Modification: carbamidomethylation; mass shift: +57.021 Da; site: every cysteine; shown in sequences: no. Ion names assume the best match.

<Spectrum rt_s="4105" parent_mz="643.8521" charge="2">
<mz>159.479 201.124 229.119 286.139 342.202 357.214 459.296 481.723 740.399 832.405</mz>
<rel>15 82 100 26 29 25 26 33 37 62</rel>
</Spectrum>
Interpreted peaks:
| m/z | ion |
|---|---|
| 832.405 | y8 |
| 229.119 | b2 |
| 342.202 | b3 |
| 201.124 | a2 |
Proposed peptide: DLLLGKDAADQK
Assignment confidence: good, 90%
Modifications: none
Chemical formula: C55H95N15O20
Monoisotopic mass: 1285.6878 Da
Explained intensity: 63%
Bonds covered: 3 of 11
Taxon: Pseudomonas aeruginosa

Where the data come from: The sample material stems from Pseudomonas aeruginosa PAO1. Cell pellets lysed in HEPES/SDS, benzonase, DTT/iodoacetamide, magnetic bead (SP3-like) clean-up, trypsin digestion; C18 nanoLC 240-min gradient on Q Exactive, DDA top10 and DIA 24 m/z windows. Recorded for this sample: material: cells; medium: M9 minimal medium; time: 16 h (mid-log phase). The proteins were cleaved with trypsin. The instrument in this experiment was Q Exactive.